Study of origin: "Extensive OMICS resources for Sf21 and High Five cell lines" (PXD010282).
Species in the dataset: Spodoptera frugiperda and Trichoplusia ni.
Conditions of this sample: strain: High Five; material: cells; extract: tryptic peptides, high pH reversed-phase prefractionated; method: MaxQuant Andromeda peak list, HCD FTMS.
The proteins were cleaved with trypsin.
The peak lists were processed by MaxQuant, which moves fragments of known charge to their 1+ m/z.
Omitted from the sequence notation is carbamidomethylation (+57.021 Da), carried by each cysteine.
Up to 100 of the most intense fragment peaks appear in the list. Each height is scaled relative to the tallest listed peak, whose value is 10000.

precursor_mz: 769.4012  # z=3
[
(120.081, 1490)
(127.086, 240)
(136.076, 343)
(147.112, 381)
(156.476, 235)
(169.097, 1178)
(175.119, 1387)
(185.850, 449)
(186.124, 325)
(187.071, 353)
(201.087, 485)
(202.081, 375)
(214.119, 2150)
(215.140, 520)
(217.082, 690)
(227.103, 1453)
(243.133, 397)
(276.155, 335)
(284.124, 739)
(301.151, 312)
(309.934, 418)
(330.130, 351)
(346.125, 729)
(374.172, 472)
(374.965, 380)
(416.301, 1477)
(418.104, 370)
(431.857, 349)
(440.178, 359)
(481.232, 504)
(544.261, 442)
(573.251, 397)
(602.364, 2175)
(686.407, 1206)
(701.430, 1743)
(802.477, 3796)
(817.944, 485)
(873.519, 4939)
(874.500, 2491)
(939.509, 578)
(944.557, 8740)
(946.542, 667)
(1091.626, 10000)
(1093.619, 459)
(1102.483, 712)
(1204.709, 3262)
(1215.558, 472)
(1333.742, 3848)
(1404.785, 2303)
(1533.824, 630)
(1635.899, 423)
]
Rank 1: VNSEELTEAELFAATVADIKR
Match probability: 99%
Modifications: none
Chemical formula: C100H164N26O36
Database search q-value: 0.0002
Organism: Trichoplusia ni
Measured neutral mass: 2305.182 Da
Labelled peaks: 120.081 (immonium F) | 175.119 (y1) | 186.124 (a2) | 187.071 (internal AD) | 201.087 (internal EA) | 202.081 (internal NS) | 214.119 (b2) | 215.140 (internal LT) | 217.082 (internal SE) | 243.133 (internal EL) | 284.124 (b3-NH3) | 301.151 (b3) | 330.130 (internal EAE) | 346.125 (internal SEE) | 416.301 (y3) | 602.364 (y5) | 701.430 (y6) | 802.477 (y7) | 817.944 (y15 2+) | 873.519 (y8) | 874.500 (y16 2+) | 944.557 (y9) | 1091.626 (y10) | 1102.483 (b10) | 1204.709 (y11) | 1215.558 (b11) | 1333.742 (y12) | 1404.785 (y13) | 1533.824 (y14)